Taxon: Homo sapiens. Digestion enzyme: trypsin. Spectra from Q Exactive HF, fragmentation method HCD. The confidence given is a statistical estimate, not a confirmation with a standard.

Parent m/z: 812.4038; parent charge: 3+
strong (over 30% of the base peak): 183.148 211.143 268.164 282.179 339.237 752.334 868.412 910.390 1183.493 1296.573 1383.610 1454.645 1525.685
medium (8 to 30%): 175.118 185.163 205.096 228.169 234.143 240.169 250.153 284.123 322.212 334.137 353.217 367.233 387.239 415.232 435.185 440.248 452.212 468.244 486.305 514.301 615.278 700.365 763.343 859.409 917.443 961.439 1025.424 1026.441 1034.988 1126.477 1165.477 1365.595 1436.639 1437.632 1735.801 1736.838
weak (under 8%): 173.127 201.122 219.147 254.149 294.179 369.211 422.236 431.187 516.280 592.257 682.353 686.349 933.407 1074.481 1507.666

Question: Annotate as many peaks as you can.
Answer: y2 +SK = 234.143 | y3 +W(diox) = 452.212 | y4 +Y = 615.278 | y5 +H = 752.334 | y7 +GT = 910.390 | y8 +D = 1025.424 | y9 +T = 1126.477 | y10 +G = 1183.493 | y10^2 = 592.257 | y11 +L = 1296.573 | y12 +S = 1383.610 | y13 +A = 1454.645 | y14 +A = 1525.685 | y14^2 = 763.343 | y16 +PI = 1735.801 | y16^2 = 868.412 | y18^2 +GE = 961.439 | y19^2 +F = 1034.988 | b3 +GPL = 268.164 | b4 +V = 367.233 | b5 +F = 514.301 | b7 +GE = 700.365 | y3-NH3 = 435.185 | y10-H2O = 1165.477 | y12-H2O = 1365.595 | y13-H2O = 1436.639 | y13-NH3 = 1437.632 | y14-H2O = 1507.666 | y16-H2O^2 = 859.409 | b3-H2O = 250.153 | b7-H2O = 682.353 | a3 = 240.169 | a4 = 339.237 | a5 = 486.305 | int. SL-CO = 173.127 | int. PL-CO = 183.148 | int. SL = 201.122 | int. FG = 205.096 | int. PL = 211.143 | int. PIA = 282.179 | int. GEP = 284.123 | int. FGE = 334.137 | int. PIAA = 353.217 | int. FGEP = 431.187 | int. PIAAS = 440.248

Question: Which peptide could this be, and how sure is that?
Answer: GPLVFGEPIAASLGTDGTHYW(diox)SK [90%]

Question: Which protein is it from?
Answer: Dihydropyrimidinase-related protein 1 (CRMP1, Q14194), residues 271 to 293.